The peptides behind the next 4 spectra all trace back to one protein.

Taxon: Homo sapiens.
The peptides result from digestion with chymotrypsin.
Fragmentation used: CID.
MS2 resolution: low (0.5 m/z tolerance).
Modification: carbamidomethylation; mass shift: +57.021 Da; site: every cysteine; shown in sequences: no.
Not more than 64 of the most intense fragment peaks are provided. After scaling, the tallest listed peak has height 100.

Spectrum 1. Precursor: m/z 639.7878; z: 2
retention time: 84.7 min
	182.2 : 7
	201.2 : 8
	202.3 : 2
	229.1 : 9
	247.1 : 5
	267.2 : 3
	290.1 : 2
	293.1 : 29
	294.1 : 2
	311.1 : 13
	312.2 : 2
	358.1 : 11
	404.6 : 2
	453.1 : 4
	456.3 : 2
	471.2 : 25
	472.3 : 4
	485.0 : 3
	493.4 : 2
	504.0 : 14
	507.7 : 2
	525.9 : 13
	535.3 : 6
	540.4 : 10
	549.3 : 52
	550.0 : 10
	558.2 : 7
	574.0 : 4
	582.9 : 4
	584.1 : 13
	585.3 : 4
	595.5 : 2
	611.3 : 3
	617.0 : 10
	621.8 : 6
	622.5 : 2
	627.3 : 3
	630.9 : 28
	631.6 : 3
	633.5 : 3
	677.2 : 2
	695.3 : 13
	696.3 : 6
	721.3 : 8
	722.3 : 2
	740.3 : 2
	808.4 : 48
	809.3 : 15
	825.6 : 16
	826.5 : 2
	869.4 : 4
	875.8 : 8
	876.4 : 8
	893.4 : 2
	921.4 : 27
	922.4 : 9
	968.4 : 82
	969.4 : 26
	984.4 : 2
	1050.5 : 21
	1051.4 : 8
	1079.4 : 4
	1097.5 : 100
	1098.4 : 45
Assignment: DLELSHLCEY
Chance of being right: 99%
Peak labels: 1097.5 b(9) | 968.4 b(8) | 549.3 b(9)++ | 808.4 y(6) or b(7) | 1098.4 b(9) isotope | 293.1 y(2)-H2O | 630.9 precursor-H2O++ | 921.4 y(7) | 969.4 b(8) isotope | 471.2 y(3) or b(4) | 1050.5 y(8) | 311.1 y(2) | 584.1 y(4) | 525.9 y(8)++ | 695.3 b(6) | 358.1 b(3) | 540.4 b(5)-H2O or b(9)-H2O++ | 229.1 b(2) | 922.4 y(7) isotope | 201.2 a(2) | 1051.4 y(8) isotope | 721.3 y(5) | 182.2 y(1) | 558.2 b(5) | 696.3 b(6) isotope | 585.3 y(4) isotope | 1079.4 b(9)-H2O | 677.2 b(6)-H2O | 722.3 y(5) isotope

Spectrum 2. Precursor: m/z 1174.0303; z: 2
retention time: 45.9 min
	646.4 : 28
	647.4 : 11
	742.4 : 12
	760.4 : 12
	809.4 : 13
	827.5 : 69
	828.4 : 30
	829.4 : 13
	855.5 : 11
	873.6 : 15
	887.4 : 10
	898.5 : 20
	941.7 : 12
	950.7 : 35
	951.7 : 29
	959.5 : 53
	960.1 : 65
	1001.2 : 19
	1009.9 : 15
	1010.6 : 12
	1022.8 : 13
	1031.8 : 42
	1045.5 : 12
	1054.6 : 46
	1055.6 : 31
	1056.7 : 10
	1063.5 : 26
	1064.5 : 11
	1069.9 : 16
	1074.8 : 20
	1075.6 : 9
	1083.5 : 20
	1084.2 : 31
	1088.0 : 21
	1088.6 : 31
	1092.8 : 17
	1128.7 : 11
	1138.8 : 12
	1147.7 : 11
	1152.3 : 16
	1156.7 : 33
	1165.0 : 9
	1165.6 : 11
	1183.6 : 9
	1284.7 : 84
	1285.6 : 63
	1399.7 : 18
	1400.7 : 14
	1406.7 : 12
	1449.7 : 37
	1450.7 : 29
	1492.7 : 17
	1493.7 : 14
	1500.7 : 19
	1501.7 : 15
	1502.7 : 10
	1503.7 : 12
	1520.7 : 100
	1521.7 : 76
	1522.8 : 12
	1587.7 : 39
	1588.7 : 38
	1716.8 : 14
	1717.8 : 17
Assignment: ATLCGQESTDTERAPGKDTFY
Chance of being right: 99%
Peak labels: 1520.7 b(14) | 1284.7 y(11) | 1521.7 b(14) isotope | 827.5 y(7) | 1285.6 y(11) isotope | 959.5 b(18)++ | 1054.6 y(9) | 1031.8 y(18)++ | 1587.7 y(14) | 1588.7 y(14) isotope | 1449.7 b(13) | 1055.6 y(9) isotope | 828.4 y(7) isotope | 1450.7 b(13) isotope | 1063.5 b(10) | 1088.0 y(19)++ | 898.5 y(8) | 1083.5 b(20)++ | 1500.7 y(13) | 1399.7 y(12) | 1492.7 a(14) | 1717.8 y(15) isotope | 1501.7 y(13) isotope | 1400.7 y(12) isotope | 1716.8 y(15) | 809.4 y(7)-H2O or b(15)++ | 760.4 b(7) | 1503.7 b(14)-NH3 | 742.4 b(7)-H2O | 1138.8 y(20)++ | 1045.5 b(10)-H2O | 1064.5 b(10) isotope | 1165.0 precursor-H2O++ | 1183.6 y(10)

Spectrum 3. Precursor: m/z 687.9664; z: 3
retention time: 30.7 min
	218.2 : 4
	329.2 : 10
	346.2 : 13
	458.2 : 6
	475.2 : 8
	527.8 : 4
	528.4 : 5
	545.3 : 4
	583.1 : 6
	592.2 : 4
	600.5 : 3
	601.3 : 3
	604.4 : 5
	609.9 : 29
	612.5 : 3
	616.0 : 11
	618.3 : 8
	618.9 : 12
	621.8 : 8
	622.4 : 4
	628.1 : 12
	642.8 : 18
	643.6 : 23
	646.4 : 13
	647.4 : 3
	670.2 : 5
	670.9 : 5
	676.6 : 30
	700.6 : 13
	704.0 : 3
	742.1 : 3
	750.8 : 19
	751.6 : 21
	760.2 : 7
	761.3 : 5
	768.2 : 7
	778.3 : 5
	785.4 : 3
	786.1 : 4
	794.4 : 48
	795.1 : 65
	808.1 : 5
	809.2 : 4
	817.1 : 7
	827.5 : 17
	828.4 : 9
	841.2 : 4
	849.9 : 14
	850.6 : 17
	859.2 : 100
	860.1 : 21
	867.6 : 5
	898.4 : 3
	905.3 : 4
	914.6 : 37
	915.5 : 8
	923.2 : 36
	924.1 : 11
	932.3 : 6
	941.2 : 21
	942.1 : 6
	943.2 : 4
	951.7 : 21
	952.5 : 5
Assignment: CGQESTDTERAPGKDTFY
Chance of being right: 99%
Peak labels: 859.2 y(15)++ | 794.4 y(14)++ | 923.2 y(16)++ | 941.2 b(17)++ | 951.7 y(17)++ | 642.8 y(11)++ | 827.5 y(7) | 849.9 y(15)-H2O++ | 700.6 y(12)++ | 346.2 b(3) | 616.0 y(16)+++ | 329.2 y(2) | 828.4 y(7) isotope | 475.2 b(4) | 618.3 b(11)++ | 817.1 b(15)++ | 458.2 b(4)-NH3 | 778.3 b(7) | 867.6 b(16)++ | 218.2 b(2) | 898.4 y(8)

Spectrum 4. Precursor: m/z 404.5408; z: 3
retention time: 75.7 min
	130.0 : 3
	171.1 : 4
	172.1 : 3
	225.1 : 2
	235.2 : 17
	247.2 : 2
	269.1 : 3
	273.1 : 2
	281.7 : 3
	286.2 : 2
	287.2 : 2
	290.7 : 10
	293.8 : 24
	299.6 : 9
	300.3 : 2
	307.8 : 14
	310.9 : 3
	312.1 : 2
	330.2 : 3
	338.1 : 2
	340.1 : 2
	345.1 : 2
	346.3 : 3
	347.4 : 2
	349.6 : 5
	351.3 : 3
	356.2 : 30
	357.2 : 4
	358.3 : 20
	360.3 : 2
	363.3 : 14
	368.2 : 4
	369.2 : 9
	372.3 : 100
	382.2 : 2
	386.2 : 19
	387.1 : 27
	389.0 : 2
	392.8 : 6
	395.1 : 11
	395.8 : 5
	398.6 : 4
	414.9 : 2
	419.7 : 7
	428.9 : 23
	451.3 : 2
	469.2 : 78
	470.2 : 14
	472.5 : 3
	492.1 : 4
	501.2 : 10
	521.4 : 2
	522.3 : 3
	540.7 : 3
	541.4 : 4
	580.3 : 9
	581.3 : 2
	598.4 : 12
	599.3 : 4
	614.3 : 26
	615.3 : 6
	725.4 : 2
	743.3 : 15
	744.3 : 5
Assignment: THFDLELSHL
Chance of being right: 99%
Peak labels: 372.3 b(6)++ | 469.2 y(4) | 356.2 y(3) | 614.3 b(5) | 428.9 b(7)++ | 386.2 b(3) | 235.2 y(4)++ | 743.3 b(6) | 470.2 y(4) isotope | 363.3 b(6)-H2O++ | 307.8 b(5)++ | 598.4 y(5) | 290.7 y(5)-H2O++ | 501.2 b(4) | 299.6 y(5)++ | 580.3 y(5)-H2O | 615.3 b(5) isotope | 744.3 b(6) isotope | 357.2 y(3) isotope | 599.3 y(5) isotope | 269.1 y(2) | 581.3 y(5)-H2O isotope

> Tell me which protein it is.
Mannan-binding lectin serine protease 2 (MASP2, O00187).

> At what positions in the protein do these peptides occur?
THFDLELSHL (62-71), DLELSHLCEY (65-74), ATLCGQESTDTERAPGKDTFY (87-107), CGQESTDTERAPGKDTFY (90-107).

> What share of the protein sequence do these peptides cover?
Of 686 residues, they cover 34 (5%).